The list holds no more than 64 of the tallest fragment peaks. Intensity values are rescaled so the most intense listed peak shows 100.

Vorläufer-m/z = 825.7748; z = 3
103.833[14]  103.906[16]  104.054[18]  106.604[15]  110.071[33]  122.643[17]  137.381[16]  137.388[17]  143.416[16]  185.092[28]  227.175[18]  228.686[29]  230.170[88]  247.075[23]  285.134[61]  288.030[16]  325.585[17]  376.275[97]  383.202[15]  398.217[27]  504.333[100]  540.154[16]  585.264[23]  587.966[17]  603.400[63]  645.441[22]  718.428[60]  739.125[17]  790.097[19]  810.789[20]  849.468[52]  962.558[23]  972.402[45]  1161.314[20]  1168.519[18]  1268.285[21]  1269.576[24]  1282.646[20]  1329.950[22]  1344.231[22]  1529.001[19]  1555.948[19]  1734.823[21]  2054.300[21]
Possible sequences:
- FHIENTDDLTTLIIMDVQK[+229.1629] (99%)
PTMs: a TMT 6/10/11-plex tag on K19; Precursor error: +3.9 ppm; Cleavages seen: 9 of 18; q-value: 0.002; Source protein: Ig-like domain-containing protein (G1U9S3); Organism: Oryctolagus cuniculus; Measured neutral mass: 2474.303 Da
What each peak is:
103.833[14][unassigned]  103.906[16][unassigned]  104.054[18][M immonium]  106.604[15][unassigned]  110.071[33][H immonium]  122.643[17][unassigned]  137.381[16][unassigned]  137.388[17][unassigned]  143.416[16][unassigned]  185.092[28][unassigned]  227.175[18][int. LI]  228.686[29][unassigned]  230.170[88][whole tag]  247.075[23][int. MD]  285.134[61][b2]  288.030[16][unassigned]  325.585[17][unassigned]  376.275[97][y1]  383.202[15][unassigned]  398.217[27][b3]  504.333[100][y2]  540.154[16][unassigned]  585.264[23][unassigned]  587.966[17][unassigned]  603.400[63][y3]  645.441[22][unassigned]  718.428[60][y4]  739.125[17][unassigned]  790.097[19][unassigned]  810.789[20][unassigned]  849.468[52][y5]  962.558[23][y6]  972.402[45][b8]  1161.314[20][unassigned]  1168.519[18][b10-18]  1268.285[21][unassigned]  1269.576[24][b11-18]  1282.646[20][unassigned]  1329.950[22][unassigned]  1344.231[22][unassigned]  1529.001[19][unassigned]  1555.948[19][unassigned]  1734.823[21][unassigned]  2054.300[21][unassigned]

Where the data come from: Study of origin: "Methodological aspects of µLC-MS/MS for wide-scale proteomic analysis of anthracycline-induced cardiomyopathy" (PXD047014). The analysed material came from Oryctolagus cuniculus. Recorded for this sample: strain: New Zealand White; material: left ventricular myocardium; tmt channels: daunorubicin-treated and saline control, 3 animals each. Proteolytic enzyme: trypsin. Fragmentation was carried out by HCD, with Q Exactive as the instrument.